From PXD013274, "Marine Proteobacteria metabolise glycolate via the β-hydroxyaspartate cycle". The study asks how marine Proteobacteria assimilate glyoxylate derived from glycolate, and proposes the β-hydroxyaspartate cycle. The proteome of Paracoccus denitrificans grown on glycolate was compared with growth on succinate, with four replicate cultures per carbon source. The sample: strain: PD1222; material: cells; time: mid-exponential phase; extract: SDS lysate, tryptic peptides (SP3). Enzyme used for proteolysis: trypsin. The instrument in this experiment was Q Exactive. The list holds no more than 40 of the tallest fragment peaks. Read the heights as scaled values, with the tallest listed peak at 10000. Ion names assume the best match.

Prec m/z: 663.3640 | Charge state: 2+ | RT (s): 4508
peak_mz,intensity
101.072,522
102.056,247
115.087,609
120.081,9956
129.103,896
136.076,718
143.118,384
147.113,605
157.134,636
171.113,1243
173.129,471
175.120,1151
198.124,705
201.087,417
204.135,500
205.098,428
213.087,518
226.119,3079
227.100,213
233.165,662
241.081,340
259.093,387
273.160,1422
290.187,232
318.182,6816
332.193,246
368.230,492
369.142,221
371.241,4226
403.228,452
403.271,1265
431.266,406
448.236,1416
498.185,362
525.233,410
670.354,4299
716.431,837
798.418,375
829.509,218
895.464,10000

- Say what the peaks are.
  {"Q immonium": 101.072, "F immonium": 120.081, "a2": 143.118, "b2": 171.113, "y1": 175.120, "int(PQ-CO)": 198.124, "int(GF)": 205.098, "int(DP)": 213.087, "int(PQ)": 226.119, "a3": 290.187, "b3": 318.182, "y3": 371.241, "a4": 403.271, "b4": 431.266, "y8++": 448.236, "int(PQPSD)": 525.233, "y6": 670.354, "y7": 798.418, "y8": 895.464}

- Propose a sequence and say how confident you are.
  LGFLPQPSDPVR 99%

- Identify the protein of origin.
  Short chain enoyl-CoA hydratase / Enoyl-CoA hydratase (Pden_2685, A1B5H8), residues 128 to 139.